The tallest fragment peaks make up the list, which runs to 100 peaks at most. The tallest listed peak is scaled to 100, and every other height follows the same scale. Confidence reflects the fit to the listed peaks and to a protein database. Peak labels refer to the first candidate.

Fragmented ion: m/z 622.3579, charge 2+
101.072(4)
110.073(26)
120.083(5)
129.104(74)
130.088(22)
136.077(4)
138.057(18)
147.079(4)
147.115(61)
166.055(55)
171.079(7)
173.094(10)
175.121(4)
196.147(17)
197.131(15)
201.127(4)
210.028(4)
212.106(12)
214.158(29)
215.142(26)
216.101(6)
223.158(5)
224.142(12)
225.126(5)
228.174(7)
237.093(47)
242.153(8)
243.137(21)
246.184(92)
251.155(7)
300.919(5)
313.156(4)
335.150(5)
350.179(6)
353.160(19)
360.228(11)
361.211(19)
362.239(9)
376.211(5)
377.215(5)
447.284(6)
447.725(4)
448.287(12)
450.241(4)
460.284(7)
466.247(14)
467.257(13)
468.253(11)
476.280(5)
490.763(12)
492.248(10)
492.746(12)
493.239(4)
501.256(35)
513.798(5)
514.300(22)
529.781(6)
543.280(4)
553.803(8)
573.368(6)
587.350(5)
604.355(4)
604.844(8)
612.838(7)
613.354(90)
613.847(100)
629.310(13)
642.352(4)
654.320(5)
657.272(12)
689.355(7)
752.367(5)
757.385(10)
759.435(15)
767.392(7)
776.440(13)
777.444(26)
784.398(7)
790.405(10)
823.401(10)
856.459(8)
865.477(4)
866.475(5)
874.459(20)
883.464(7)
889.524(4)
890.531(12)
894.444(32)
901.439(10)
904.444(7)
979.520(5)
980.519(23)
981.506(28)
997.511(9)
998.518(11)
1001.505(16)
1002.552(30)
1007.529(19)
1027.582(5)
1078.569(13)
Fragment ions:
mz,ion
101.072,a(1)
129.104,y(1)-H2O
130.088,y(1)-NH3
147.115,y(1)
214.158,a(2)
224.142,b(2)-H2O
225.126,b(2)-NH3
228.174,y(2)-H2O
242.153,b(2)
246.184,y(2)
361.211,y(3)
460.284,y(4)
468.253,b(4)-NH3
490.763,b(9)-H2O^2+
573.368,y(5)
613.354,parent-H2O^2+
613.847,parent-NH3^2+
654.320,b(6)-NH3
759.435,y(7)
767.392,b(7)-NH3
856.459,y(8)-H2O
865.477,b(8)-H2O
866.475,b(8)-NH3
874.459,y(8)
980.519,b(9)-H2O
981.506,b(9)-NH3
998.518,b(9)
1002.552,y(9)
Candidates, best first: {"QIKDGEIVDVK": 0.99}
Explained intensity: 47%; Precursor neutral mass: 1242.701 Da; Residues whose order the peaks leave open: Q1-I2, G5-E6
Likely also present: EIPNTGEDQLK (2+, m/z 622.32): b(2) 243.137, y(6) 689.355, y(7) 790.405, y(8) 904.444, y(9) 1001.505

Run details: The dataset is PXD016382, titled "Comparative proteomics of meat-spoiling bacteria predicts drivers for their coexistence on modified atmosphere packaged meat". Protein digestion was performed with trypsin. Instrument: Q Exactive HF-X (fragmentation by HCD).